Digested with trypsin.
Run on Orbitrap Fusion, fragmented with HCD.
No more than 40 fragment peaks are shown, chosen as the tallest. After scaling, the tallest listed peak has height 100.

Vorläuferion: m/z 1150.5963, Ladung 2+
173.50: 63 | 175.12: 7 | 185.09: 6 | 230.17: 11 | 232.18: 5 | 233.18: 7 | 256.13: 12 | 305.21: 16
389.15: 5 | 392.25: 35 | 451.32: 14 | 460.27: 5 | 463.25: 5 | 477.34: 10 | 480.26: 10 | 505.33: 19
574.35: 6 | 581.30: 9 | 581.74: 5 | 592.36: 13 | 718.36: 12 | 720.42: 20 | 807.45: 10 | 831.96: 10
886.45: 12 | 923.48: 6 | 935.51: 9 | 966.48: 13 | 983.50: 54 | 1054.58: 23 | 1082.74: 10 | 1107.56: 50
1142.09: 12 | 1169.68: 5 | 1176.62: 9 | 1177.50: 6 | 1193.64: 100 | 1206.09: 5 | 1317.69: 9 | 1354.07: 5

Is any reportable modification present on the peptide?
Yes. Reportable: a TMTpro tag on the N-terminus.

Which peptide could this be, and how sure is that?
{"[TMTpro]-SLSQSQGDPLPPAHTGTFR": 0.99}

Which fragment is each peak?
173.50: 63 [?] | 175.12: 7 [y1] | 185.09: 6 [?] | 230.17: 11 [?] | 232.18: 5 [?] | 233.18: 7 [?] | 256.13: 12 [?] | 305.21: 16 [whole tag]
389.15: 5 [?] | 392.25: 35 [b1] | 451.32: 14 [?] | 460.27: 5 [?] | 463.25: 5 [?] | 477.34: 10 [a2] | 480.26: 10 [y4] | 505.33: 19 [b2]
574.35: 6 [b3-H2O] | 581.30: 9 [y5] | 581.74: 5 [?] | 592.36: 13 [b3] | 718.36: 12 [y6] | 720.42: 20 [b4] | 807.45: 10 [b5] | 831.96: 10 [?]
886.45: 12 [y8] | 923.48: 6 [?] | 935.51: 9 [b6] | 966.48: 13 [y9-NH3] | 983.50: 54 [y9] | 1054.58: 23 [?] | 1082.74: 10 [?] | 1107.56: 50 [b8]
1142.09: 12 [precursor-NH3++] | 1169.68: 5 [?] | 1176.62: 9 [y11-NH3] | 1177.50: 6 [?] | 1193.64: 100 [y11] | 1206.09: 5 [?] | 1317.69: 9 [b10] | 1354.07: 5 [?]